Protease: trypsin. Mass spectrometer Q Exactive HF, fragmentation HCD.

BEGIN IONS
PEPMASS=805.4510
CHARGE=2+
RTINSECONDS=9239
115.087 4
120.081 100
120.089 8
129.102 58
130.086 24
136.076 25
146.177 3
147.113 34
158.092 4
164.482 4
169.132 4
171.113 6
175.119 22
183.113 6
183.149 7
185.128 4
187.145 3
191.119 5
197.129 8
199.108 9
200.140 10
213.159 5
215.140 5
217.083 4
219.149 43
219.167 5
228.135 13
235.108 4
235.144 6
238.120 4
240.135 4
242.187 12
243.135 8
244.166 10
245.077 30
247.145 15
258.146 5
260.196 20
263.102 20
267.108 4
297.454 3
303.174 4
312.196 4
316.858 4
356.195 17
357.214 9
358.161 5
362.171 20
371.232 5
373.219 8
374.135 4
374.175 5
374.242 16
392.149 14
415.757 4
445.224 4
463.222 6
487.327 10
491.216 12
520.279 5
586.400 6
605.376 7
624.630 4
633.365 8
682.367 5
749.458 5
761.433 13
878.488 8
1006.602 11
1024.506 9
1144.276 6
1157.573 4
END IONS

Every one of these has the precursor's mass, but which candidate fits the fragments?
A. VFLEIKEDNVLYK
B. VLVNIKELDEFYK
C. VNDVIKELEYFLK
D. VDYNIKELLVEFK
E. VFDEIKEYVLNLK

Select E (VFDEIKEYVLNLK). Matched b and y ions stand at 3 for A, 2 for B, 2 for C, 1 for D and 13 for E.

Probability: 0.99
Peak annotations:
  120.081 imm(F)
  129.102 y1-H2O
  219.149 a2
  147.113 y1
  245.077 internal DE
  136.076 imm(Y)
  130.086 y1-NH3
  362.171 b3
  260.196 y2
  263.102 internal FD
  374.242 y3
  247.145 b2
  392.149 internal FDE
  228.135 internal LN
  491.216 b4
  242.187 y2-H2O
  1006.602 y8
  487.327 y4
  200.140 internal LN-CO
  1024.506 b8
  357.214 y3-NH3
  243.135 internal EI
  878.488 y7
  463.222 a4
  586.400 y5
  215.140 internal EI-CO
  358.161 internal DEI
  682.367 y11^2+
  371.232 internal EIK
  749.458 y6
  520.279 internal KEYV
  213.159 internal VL
  258.146 internal KE
  217.083 internal DE-CO
  240.135 internal KE-H2O
  374.135 internal FDE-H2O
  235.108 internal FD-CO